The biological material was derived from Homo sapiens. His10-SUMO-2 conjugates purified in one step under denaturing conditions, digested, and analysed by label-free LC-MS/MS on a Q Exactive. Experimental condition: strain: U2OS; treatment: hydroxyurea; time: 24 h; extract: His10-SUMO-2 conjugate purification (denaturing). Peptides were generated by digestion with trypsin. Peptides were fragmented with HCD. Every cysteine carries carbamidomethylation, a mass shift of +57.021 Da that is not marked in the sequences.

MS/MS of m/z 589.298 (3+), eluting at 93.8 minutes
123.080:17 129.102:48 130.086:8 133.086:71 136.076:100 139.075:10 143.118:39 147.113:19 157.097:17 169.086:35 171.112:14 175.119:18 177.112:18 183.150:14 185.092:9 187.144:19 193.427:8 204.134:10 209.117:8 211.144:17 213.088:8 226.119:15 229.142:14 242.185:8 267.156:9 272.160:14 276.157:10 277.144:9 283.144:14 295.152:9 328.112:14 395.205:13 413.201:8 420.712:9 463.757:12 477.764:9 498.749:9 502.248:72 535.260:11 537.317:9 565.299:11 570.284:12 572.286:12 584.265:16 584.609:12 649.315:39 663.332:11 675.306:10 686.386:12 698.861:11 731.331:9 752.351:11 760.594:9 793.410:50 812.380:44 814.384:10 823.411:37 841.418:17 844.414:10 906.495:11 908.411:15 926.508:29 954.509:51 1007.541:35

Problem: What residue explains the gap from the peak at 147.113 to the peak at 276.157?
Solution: The residue mass of glutamate (E) is 129.043, which matches the gap of 129.044.

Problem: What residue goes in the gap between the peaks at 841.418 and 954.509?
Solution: It works out to 113.091, which fits leucine or isoleucine (L/I) (residue mass 113.084).

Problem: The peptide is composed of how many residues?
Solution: The peptide has 14 residues.

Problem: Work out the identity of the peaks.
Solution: a1 (129.102) | y1-NH3 (130.086) | Y immonium (136.076) | y1 (147.113) | b1 (157.097) | y2 (276.157) | b3 (395.205) | b8^2 (477.764) | y4 (502.248) | y5 (649.315) | y6 (812.380) | b7-H2O (823.411) | b7 (841.418) | a8 (926.508) | b8 (954.509)

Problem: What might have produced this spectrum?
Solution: (+43.01)-ITHPVYSLYFPEEK [near certain]

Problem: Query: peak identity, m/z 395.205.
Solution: Peak at m/z 395.205, assigned b3: the first 3 residues (ITH), charge 1+.

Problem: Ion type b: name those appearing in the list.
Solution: b1, b3, b7 and b8.

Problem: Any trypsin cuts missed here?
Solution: Count: 0.